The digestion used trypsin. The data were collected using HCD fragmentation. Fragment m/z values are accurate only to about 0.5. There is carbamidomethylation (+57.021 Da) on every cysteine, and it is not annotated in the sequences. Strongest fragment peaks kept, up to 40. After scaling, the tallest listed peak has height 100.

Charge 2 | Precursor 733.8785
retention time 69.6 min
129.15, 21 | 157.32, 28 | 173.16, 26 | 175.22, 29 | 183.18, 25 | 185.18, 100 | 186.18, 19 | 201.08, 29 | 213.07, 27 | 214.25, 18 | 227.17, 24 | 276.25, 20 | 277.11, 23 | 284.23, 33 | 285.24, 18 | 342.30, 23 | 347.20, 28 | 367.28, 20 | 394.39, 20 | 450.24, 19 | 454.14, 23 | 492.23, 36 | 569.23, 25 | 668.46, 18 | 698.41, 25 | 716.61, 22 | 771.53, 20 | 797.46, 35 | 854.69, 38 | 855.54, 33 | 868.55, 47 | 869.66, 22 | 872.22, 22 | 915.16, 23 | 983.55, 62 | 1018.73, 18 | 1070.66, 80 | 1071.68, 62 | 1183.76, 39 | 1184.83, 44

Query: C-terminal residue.
R, arginine.

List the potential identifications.
IAVLSDAETATGYR
Posterior probability: 99%

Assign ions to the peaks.
b2 = 185.18; y10 = 1070.66; y9 = 983.55; y10 isotope = 1071.68; y8 = 868.55; y11 = 1183.76; y9++ = 492.23; y7 = 797.46; b3 = 284.23; y1 = 175.22; a2 = 157.32; y8 isotope = 869.66; a8 = 771.53; y6 = 668.46

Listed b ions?
b2 and b3.

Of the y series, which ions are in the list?
y1, y6, y7, y8, y9, y10 and y11.